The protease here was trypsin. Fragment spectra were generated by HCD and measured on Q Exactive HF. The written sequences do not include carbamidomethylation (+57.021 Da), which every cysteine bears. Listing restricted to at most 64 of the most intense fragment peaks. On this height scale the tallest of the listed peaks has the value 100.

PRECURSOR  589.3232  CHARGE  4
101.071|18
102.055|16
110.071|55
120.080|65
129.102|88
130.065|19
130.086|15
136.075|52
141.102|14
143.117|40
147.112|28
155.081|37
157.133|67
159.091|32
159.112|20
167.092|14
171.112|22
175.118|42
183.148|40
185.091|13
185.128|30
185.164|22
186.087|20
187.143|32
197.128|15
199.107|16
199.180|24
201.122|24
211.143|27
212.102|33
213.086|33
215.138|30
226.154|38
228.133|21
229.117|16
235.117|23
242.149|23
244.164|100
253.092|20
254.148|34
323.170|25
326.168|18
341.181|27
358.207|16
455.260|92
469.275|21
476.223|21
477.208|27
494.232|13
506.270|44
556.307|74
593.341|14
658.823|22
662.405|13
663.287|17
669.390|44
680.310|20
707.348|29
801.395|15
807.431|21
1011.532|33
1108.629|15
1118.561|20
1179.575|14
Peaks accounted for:
m/z 147.112: y1 +K
m/z 244.164: y2 +P
m/z 358.207: y3 +N
m/z 455.260: y4 +P
m/z 228.133: y4++
m/z 556.307: y5 +T
m/z 669.390: y6 +I
m/z 1108.629: y11
m/z 242.149: b2 +QI
m/z 494.232: b4 +HD
m/z 680.310: b5 +W
m/z 1118.561: b9
m/z 129.102: y1-H2O
m/z 130.086: y1-NH3
m/z 226.154: y2-H2O
m/z 341.181: y3-NH3
m/z 476.223: b4-H2O
m/z 477.208: b4-NH3
m/z 663.287: b5-NH3
m/z 101.071: a1
m/z 254.148: int PGV
m/z 326.168: int PDL
m/z 110.071: Imm-H
m/z 159.091: Imm-W
Ranking:
- QIHDWPDLIKPGVSVITPNPK | tentative
- QIHDWPDLLKPGVSVITPNPK | tentative